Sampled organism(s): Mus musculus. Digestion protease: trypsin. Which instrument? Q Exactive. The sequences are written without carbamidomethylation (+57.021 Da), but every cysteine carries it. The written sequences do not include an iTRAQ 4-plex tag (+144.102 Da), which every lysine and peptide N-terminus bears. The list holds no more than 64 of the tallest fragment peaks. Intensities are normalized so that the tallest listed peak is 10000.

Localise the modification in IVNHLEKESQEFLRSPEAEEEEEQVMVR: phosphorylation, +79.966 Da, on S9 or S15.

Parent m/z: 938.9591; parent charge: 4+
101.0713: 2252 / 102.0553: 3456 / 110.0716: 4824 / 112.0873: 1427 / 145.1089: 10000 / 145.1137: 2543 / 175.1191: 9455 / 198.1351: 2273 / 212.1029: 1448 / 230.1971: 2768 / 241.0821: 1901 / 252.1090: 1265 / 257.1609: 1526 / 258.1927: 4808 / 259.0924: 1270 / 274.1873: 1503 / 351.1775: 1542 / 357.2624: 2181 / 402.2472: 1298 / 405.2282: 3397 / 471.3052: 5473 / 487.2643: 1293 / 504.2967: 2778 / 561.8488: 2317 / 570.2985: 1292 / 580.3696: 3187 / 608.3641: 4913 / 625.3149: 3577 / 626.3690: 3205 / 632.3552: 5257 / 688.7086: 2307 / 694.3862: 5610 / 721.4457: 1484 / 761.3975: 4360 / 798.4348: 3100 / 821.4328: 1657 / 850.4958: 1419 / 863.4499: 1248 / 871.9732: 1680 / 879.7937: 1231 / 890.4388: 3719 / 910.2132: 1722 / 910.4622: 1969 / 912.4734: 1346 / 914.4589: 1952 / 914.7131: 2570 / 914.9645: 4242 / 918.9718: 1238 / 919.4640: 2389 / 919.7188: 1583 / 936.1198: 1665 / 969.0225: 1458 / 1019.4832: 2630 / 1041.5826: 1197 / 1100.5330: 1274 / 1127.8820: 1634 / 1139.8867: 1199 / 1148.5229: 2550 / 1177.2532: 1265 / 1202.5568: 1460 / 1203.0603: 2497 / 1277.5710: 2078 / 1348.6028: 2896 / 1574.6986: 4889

IVNHLEKESQEFLRS[Phospho]PEAEEEEEQVMVR, modified at S15. On the basis of b(11)++ at 798.4348 and b(12)++ at 871.9732, the site that fits is S15, not S9.

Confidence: 0.98
Peak assignments: {"cleaved tag": 145.1089, "y(1)+": 175.1191, "b(3)+": 471.3052, "y(5)+": 632.3552, "b(4)+": 608.3641, "y(13)+": 1574.6986, "Imm-H": 110.0716, "b(1)+": 258.1927, "y(6)+": 761.3975, "precursor-H3PO4++++ 2nd isotope": 914.9645, "y(7)+": 890.4388, "Imm-E": 102.0553, "y(3)+": 405.2282, "b(8)++": 626.3690, "a(4)+": 580.3696, "b(11)++": 798.4348, "y(11)+": 1348.6028, "y(4)+": 504.2967, "a(1)+": 230.1971, "y(8)+": 1019.4832, "precursor-H3PO4++++ isotope": 914.7131, "y(9)+": 1148.5229, "y(20)-H3PO4++ isotope": 1203.0603, "b(7)++": 561.8488, "Imm-Q": 101.0713, "b(2)+": 357.2624, "y(10)+": 1277.5710, "precursor-H3PO4++++": 914.4589, "int EE-H2O": 241.0821, "b(12)++": 871.9732, "int VNH": 351.1775, "y(2)-NH3+": 257.1609, "y(2)+": 274.1873, "b(5)+": 721.4457, "y(20)-H3PO4++": 1202.5568, "Imm-R-NH3": 112.0873, "b(6)+": 850.4958, "int EK": 402.2472, "int EE": 259.0924, "int NH": 252.1090, "b(12)-NH3++": 863.4499}